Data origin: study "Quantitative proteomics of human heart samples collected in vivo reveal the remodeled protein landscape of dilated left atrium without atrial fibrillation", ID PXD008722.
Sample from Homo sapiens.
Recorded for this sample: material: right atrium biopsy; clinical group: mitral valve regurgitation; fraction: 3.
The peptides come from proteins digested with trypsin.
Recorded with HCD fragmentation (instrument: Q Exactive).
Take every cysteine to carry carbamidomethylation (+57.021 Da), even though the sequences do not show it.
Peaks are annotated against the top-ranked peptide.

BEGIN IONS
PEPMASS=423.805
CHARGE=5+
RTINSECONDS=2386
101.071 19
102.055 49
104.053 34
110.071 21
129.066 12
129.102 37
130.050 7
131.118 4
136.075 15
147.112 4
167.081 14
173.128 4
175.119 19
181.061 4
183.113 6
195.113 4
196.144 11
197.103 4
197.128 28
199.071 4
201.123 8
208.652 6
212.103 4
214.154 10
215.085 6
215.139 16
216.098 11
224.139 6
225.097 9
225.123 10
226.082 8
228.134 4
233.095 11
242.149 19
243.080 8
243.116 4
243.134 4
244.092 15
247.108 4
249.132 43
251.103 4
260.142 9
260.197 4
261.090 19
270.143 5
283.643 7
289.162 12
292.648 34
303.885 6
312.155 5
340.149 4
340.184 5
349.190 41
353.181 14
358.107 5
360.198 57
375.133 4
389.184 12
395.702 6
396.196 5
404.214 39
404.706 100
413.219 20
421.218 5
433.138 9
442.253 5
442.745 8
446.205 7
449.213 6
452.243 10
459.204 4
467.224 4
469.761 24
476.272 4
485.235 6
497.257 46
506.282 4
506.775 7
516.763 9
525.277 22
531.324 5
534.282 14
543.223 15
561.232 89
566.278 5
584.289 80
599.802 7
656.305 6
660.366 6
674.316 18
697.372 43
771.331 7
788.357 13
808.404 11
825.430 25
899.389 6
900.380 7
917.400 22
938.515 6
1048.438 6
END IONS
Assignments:
y1 +R: 175.119
y2 +N: 289.162
y3 +A: 360.198
y4 +H: 497.257
y4^2: 249.132
y5 +S: 584.289
y5^2: 292.648
y6 +L: 697.372
y6^2: 349.190
y7 +Q: 825.430
y7^2: 413.219
y8 +I: 938.515
y8^2: 469.761
y9^2 +E: 534.282
y10^2 +M: 599.802
b2 +KM: 260.142
b3 +E: 389.184
b4 +G: 446.205
b5 +D: 561.232
b6 +L: 674.316
b7 +N: 788.357
b8 +E: 917.400
b8^2: 459.204
b9 +M: 1048.438
y5-H2O: 566.278
y5-H2O^2: 283.643
y6-H2O^2: 340.184
y7-NH3: 808.404
y7-H2O^2: 404.214
y7-NH3^2: 404.706
y9-H2O^2: 525.277
b2-NH3: 243.116
b5-H2O: 543.223
b6-H2O: 656.305
b7-NH3: 771.331
b8-H2O: 899.389
b8-NH3: 900.380
int. LS-CO: 173.128
int. LS-H2O: 183.113
int. SH-CO: 197.103
int. LS: 201.123
int. IQ-CO: 214.154
int. EI-CO: 215.139
int. NE-CO: 216.098
int. SH: 225.097
int. EI-H2O: 225.123
int. NE-H2O: 226.082
int. LN: 228.134
int. ME-CO: 233.095
int. IQ: 242.149
int. ME-H2O: 243.080
int. EI: 243.134
int. NE: 244.092
int. ME: 261.090
int. NEM: 375.133
int. MEGD: 433.138
imm Q: 101.071
imm E: 102.055
imm M: 104.053
imm H: 110.071
ID: KMEGDLNEMEIQLSHANR
Chance of being right: 99%
Runners-up: none
Modifications: none
Calculated mass: 2113.9885 Da
Share of listed intensity explained: 79%
Backbone bonds with an ion: 16 of 17
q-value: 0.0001
Stretches of unproven order: K1-M2